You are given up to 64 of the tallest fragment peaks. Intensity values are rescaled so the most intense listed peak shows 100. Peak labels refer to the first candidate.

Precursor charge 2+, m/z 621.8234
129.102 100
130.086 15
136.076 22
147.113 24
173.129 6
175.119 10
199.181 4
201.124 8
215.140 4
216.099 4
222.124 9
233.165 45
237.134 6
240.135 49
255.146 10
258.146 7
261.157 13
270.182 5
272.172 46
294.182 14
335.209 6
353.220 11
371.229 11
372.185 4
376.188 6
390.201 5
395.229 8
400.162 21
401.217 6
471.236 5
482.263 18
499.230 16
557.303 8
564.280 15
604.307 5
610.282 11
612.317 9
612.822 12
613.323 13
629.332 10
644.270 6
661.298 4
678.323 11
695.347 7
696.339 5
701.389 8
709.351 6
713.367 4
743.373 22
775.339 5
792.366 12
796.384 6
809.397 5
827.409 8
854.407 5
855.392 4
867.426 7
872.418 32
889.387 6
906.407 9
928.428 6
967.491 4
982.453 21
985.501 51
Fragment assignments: 129.102 [y1-H2O] | 985.501 [y8] | 240.135 [b2-H2O] | 872.418 [y7] | 147.113 [y1] | 743.373 [y6] | 482.263 [y4] | 130.086 [y1-NH3] | 294.182 [y2] | 613.323 [parent-H2O++ isotope] | 612.822 [parent-H2O++] | 353.220 [b3-H2O] | 371.229 [b3] | 629.332 [y5] | 557.303 [y9++] | 395.229 [y3] | 258.146 [b2] | 854.407 [y7-H2O] | 855.392 [y7-NH3] | 967.491 [y8-H2O]
Possible sequences:
1. EKLENFSTFK (confidence 99%)
Modified residues: none
Elemental formula: C57H87N13O18
Calculated monoisotopic mass: 1241.6292 Da
Intensity explained: 49%
Residues the ladder does not order: none
Apparently also in the isolation window: FDHVITNMNNNYEPR/3 at m/z 621.95, with 175.119 [y1] | 272.172 [y2] | 400.162 [b3] | 401.217 [y3] | 499.230 [b4] | 564.280 [y4] | 612.317 [b5] | 678.323 [y5] | 713.367 [b6] | 792.366 [y6] | 827.409 [b7] | 906.407 [y7]

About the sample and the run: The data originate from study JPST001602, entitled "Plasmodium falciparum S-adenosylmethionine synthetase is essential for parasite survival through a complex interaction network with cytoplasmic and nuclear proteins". Experimental condition: organism: Plasmodium falciparum; strain: NF54; extract: streptavidin pull-down of biotinylated proteins; method: nanoLC-MS/MS Orbitrap Exploris 480 DDA positive mode. Proteins were digested with trypsin. Fragmentation was done with HCD.